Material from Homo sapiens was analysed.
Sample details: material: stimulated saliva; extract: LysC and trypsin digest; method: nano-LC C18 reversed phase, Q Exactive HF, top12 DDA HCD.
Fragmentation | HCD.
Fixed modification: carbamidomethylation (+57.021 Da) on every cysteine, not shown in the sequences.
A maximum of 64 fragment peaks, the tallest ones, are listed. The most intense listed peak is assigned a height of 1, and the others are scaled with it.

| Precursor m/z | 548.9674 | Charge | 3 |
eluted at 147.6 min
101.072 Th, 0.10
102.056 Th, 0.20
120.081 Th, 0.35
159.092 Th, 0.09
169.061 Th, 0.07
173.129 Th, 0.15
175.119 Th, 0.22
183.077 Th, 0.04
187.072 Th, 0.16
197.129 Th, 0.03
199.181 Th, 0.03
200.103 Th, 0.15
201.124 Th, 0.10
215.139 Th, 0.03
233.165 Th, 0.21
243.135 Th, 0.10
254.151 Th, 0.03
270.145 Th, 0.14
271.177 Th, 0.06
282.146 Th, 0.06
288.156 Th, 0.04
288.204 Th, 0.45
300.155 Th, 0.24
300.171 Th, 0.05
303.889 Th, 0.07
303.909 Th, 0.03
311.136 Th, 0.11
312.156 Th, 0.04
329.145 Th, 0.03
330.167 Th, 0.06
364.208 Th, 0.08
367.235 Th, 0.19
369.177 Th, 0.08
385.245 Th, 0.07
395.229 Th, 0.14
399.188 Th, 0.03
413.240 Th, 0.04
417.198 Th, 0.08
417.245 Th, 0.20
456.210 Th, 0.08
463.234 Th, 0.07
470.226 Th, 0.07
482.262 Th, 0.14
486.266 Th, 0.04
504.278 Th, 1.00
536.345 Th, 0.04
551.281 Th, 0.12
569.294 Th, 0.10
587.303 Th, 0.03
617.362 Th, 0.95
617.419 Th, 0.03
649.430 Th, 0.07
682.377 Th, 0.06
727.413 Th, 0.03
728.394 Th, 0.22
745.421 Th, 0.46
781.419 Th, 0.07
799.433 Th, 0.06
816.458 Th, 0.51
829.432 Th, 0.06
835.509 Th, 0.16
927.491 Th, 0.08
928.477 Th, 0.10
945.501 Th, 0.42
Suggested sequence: Q[Deamidated]GLISSIEAQLSELR
Assignment confidence: 99%
Elemental formula: C70H121N19O26
Precursor mass error: +4.5 ppm
Organism: Homo sapiens
Precursor neutral mass: 1643.880 Da
Order taken from the database: Q1-G2
Interpreted peaks:
y4	504.278
y5	617.362
y7	816.458
y6	745.421
y2	288.204
y8	945.501
b3	300.155
y1	175.119
y6-17	728.394
a1	102.056
y3	417.245
b2	187.072
int(IS-28)	173.129
int(AQ)	200.103
b4-18	395.229
int(ISS-18)	270.145
b5-18	482.262
int(EAQ-18)	311.136
immonium Q	101.072
b6-18	569.294
int(IE)	243.135
y8-17	928.477
int(IS)	201.124
y8-18	927.491
y6-18(2+)	364.208
int(SSIE)	417.198
b2-18	169.061
a4	385.245
y2-17	271.177
int(SIE)	330.167
y7-17	799.433
b8	829.432
b7-18	682.377
b3-18	282.146
int(ISS)	288.156
int(SIE-18)	312.156
y4-18	486.266
b4	413.240
y6-18	727.413
b6	587.303
int(IE-28)	215.139
int(EAQ)	329.145